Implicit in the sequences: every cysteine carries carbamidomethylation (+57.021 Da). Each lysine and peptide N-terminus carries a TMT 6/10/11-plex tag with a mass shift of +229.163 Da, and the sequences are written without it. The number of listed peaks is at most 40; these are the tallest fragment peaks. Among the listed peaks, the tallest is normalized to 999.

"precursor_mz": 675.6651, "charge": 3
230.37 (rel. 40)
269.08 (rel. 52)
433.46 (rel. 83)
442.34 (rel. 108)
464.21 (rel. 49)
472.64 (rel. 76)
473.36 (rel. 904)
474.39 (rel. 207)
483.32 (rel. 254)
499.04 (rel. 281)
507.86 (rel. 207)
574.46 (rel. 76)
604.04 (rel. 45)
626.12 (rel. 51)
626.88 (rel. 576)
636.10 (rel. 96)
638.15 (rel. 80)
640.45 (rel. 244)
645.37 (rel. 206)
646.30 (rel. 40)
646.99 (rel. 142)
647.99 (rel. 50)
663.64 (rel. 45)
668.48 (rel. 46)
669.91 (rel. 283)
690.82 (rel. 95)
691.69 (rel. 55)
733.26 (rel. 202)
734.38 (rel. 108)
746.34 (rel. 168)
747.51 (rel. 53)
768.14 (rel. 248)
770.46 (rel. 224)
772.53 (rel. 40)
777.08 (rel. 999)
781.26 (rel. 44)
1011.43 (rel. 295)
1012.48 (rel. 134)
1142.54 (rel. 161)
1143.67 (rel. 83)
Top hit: AYPGDYDMHTGDPK, probability 99%
Chemical formula: C84[13C]8H135N19[15N]2O28S
Precursor error: +1.0 ppm
Matched intensity: 67%
Backbone bonds with an ion: 7 of 13
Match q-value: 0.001
Source protein: Eukaryotic translation initiation factor 3 subunit L (Eif3l, Q8QZY1)
Position in protein: 18-31
Organism: Mus musculus
Neutral mass: 2023.973 Da
Specificity: one end was not made by the enzyme
Residues the ladder does not order: A1-Y2, P3-D5, Y6-D7, G11-D12, P13-K14
Peak assignments:
442.34 y(6)++
464.21 b(2)
473.36 y(2)
474.39 y(2) iso1
507.86 y(7)++
640.45 b(9)++
645.37 y(4)
646.30 y(4) iso1
646.99 y(9)++
669.91 prec-H2O+++
690.82 b(10)++
733.26 b(5)
734.38 b(5) iso1
746.34 y(5)
747.51 y(5) iso1
772.53 y(12)-H2O++
777.08 b(12)++
781.26 y(12)++
1011.43 b(7)
1012.48 b(7) iso1
1142.54 b(8)
1143.67 b(8) iso1

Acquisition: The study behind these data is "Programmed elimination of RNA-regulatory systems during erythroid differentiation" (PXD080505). The study's record names Homo sapiens and Mus musculus. Sample conditions: material: sorted blood reticulocytes; method: TMT multiplexed, SPS-MS3 with FAIMS; fraction: BPRP fraction 10. Proteolytic enzyme: trypsin. Dissociation method: CID. The fragment scans are low resolution (about ±0.5 m/z).